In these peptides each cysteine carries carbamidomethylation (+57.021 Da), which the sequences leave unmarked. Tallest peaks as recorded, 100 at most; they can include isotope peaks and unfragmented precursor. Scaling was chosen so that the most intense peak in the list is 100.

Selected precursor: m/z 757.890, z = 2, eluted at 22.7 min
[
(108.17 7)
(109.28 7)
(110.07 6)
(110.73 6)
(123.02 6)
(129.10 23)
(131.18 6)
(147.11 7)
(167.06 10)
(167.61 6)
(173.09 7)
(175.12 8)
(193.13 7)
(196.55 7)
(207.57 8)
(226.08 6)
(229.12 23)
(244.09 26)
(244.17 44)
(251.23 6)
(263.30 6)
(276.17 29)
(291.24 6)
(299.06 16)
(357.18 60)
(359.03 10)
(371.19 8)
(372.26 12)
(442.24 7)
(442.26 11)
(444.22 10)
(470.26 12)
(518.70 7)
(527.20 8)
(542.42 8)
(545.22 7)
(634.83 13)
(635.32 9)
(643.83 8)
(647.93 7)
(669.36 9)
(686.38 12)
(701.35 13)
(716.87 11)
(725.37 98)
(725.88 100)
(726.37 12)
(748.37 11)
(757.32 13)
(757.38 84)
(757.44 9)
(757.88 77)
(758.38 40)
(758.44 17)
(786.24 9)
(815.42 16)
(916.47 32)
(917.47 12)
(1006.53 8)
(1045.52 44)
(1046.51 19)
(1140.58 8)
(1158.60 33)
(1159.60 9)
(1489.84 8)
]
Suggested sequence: IDQLETENAEKPK
Est. probability: 99%
Lower-ranked matches: n/a
Modifications: none
Chemical formula: C64H107N17O25
Calculated mass: 1513.7624 Da
Intensity explained: 35%
Bond coverage: 10 of 12
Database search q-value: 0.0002
Measured neutral mass: 1513.765 Da
Stretches of unproven order: N8-E10
Identified fragments:
m/z 129.10: y1-H2O
m/z 147.11: y1
m/z 229.12: b2
m/z 244.17: y2
m/z 357.18: b3
m/z 371.19: int. QLE
m/z 372.26: y3
m/z 442.26: a4
m/z 470.26: b4
m/z 634.83: y11-H2O++
m/z 635.32: y11-NH3++
m/z 643.83: y11++
m/z 686.38: y6
m/z 701.35: y12++
m/z 815.42: y7
m/z 916.47: y8
m/z 917.47: y8 M+1
m/z 1045.52: y9
m/z 1046.51: y9 M+1
m/z 1158.60: y10
m/z 1159.60: y10 M+1

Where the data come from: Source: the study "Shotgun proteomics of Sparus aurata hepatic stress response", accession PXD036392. The sample analysed here came from Sparus aurata. Enzyme used for proteolysis: trypsin. The peptides were measured on Q Exactive.